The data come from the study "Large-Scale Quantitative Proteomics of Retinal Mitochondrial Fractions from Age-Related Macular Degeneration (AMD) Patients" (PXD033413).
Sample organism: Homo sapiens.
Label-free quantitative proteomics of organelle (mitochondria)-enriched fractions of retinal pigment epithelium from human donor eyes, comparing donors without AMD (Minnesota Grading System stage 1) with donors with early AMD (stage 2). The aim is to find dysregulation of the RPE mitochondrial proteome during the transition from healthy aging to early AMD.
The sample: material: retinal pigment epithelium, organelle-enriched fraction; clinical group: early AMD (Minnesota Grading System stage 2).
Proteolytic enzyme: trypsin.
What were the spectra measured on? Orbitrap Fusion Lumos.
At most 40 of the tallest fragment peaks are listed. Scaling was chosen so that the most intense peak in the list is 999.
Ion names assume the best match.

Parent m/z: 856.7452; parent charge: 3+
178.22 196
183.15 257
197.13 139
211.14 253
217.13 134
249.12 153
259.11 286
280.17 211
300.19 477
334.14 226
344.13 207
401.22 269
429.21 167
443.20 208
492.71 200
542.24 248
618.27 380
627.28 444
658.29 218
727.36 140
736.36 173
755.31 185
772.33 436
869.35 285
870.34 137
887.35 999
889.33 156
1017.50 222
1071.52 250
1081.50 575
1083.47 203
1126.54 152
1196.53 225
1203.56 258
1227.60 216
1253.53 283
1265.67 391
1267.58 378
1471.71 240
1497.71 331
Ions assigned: 300.19 = y3, 344.13 = internal-PMD, 429.21 = internal-TMPV, 443.20 = internal-PMDV, 492.71 = b8++, 542.24 = b9++, 627.28 = b11-H2O++, 658.29 = internal-PMDVSQ, 887.35 = b7, 1071.52 = y10, 1083.47 = b9, 1253.53 = b11-H2O, 1497.71 = b13
Top hit: C(cam)QTHQTMPVTSILPMDVSQNPLA
Conf.: toss-up